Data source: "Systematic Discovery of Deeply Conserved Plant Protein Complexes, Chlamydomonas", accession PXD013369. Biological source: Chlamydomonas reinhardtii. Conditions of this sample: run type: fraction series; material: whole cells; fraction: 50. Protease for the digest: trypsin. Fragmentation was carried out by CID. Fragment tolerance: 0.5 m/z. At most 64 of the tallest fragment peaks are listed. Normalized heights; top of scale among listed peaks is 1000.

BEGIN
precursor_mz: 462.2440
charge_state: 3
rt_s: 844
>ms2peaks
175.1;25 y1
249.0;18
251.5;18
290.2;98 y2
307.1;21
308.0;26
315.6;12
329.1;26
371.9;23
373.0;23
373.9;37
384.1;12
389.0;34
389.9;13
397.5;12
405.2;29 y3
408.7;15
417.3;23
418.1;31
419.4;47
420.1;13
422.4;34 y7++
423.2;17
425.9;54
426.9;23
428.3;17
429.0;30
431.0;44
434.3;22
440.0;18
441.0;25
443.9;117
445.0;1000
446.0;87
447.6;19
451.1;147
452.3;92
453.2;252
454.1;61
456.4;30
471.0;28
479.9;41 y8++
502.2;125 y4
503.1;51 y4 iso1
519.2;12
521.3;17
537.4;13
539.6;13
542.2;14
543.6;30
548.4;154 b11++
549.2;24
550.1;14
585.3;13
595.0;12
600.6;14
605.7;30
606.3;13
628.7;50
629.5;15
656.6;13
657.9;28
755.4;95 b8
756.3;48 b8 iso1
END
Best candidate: GAGLKDNVKPDDR - 99%
Modified residues: none; Theoretical neutral mass: 1383.7106 Da; Precursor error: -0.3 ppm; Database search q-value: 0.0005; Precursor neutral mass: 1383.710 Da